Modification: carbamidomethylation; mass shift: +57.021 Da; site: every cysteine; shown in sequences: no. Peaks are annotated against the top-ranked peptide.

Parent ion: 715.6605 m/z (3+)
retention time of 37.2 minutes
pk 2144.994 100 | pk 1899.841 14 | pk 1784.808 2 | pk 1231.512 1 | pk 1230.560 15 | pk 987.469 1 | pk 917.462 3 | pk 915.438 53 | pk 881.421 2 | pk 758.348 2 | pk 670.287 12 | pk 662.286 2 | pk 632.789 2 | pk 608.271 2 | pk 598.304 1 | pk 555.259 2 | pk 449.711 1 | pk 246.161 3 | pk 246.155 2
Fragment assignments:
y2 +AR 246.155
y6 662.286
y8 +PR 915.438
y11²⁺ +FSD 632.789
b7 881.421
b10 +FSD 1230.560
b15 1784.808
b16 +D 1899.841
y8-NH3²⁺ 449.711
parent 2144.994
internal PRDAD 555.259
internal PRDADD 670.287
Candidate: RDYAFVEFSDPRDADDAR 90%
Error: +1.8 ppm
Share of listed intensity explained: 94%
Cleavages seen: 5 of 17
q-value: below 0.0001
Observed mass: 2143.960 Da
Residues whose order the peaks leave open: R1-E7, F8-D10, P11-R12, D13-D15, A17-R18

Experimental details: Species of origin: Arabidopsis thaliana. Experimental condition: material: seedlings; time: 10 days; extract: anti-GFP immunoprecipitation. Cleavage enzyme: trypsin. Acquisition: CID on timsTOF Pro.